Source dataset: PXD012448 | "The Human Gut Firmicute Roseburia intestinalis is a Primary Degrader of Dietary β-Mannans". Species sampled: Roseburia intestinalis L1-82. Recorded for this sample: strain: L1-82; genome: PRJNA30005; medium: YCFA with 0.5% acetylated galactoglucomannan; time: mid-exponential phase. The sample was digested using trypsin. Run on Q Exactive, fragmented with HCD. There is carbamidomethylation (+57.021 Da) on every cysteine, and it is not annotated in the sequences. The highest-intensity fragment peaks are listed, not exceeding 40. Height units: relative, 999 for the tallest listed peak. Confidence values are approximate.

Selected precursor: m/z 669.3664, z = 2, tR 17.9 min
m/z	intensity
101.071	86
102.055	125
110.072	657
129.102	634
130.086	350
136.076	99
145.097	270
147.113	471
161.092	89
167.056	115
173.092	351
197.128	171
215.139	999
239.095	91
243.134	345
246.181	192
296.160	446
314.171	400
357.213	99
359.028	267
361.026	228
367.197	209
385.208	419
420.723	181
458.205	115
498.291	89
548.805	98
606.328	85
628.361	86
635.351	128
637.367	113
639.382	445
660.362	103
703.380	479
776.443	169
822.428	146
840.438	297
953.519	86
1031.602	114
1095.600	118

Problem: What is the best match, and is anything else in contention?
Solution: EIAAIHPNM(ox)VVK
Match confidence: 0.99
Alternatives: -

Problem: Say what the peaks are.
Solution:
| m/z | ion |
|---|---|
| 215.139 | a2 |
| 110.072 | immonium H |
| 129.102 | y1-H2O |
| 703.380 | y6 |
| 147.113 | y1 |
| 296.160 | b3-H2O |
| 639.382 | y6-CH4SO |
| 385.208 | b4 |
| 314.171 | b3 |
| 130.086 | y1-NH3 |
| 243.134 | b2 |
| 840.438 | y7 |
| 367.197 | b4-H2O |
| 246.181 | y2 |
| 420.723 | y7^2+ |
| 776.443 | y7-CH4SO |
| 635.351 | b6 |
| 102.055 | a1 |
| 1095.600 | y10 |
| 458.205 | int. PNM(ox)V |
| 1031.602 | y10-CH4SO |
| 637.367 | prec-CH4SO^2+ |
| 660.362 | prec-H2O^2+ |
| 357.213 | a4 |
| 498.291 | b5 |
| 953.519 | y8 |
| 606.328 | y5 |

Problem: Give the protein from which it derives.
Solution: Probable transaldolase (fsa, C7GDM0), residues 74 to 85.

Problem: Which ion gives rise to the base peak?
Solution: m/z 215.139 is identified as a2, representing the first 2 residues (EI), charge 1+, minus CO.

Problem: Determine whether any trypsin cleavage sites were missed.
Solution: Count: 0.